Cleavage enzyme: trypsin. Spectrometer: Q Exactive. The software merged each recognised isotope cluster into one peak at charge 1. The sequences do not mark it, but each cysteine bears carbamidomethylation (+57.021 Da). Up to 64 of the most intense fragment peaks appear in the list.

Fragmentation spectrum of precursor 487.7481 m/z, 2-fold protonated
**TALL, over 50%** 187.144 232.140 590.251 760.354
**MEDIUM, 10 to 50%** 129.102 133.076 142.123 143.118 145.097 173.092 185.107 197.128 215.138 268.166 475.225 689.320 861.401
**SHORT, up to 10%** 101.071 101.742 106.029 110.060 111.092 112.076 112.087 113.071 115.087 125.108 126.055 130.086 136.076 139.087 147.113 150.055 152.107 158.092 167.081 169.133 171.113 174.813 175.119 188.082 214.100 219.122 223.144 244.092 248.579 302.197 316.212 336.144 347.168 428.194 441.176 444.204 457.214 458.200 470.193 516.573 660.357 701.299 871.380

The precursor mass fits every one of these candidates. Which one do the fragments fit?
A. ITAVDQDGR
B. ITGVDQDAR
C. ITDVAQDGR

A (ITAVDQDGR). Matched ions (b and y): 9 for A, 4 for B and 7 for C.

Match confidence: almost certain, 99%
Matched peaks: 101.071 immonium Q, 112.087 immonium R-NH3, 143.118 AV-CO internal, 145.097 TA-CO internal, 158.092 y1-NH3, 171.113 AV internal, 173.092 TA internal, 175.119 y1, 187.144 a2, 197.128 b2-H2O, 215.138 b2, 232.140 y2, 244.092 DQ internal, 268.166 b3-H2O, 347.168 y3, 457.214 y4-H2O, 458.200 y4-NH3, 475.225 y4, 590.251 y5, 689.320 y6, 760.354 y7, 861.401 y8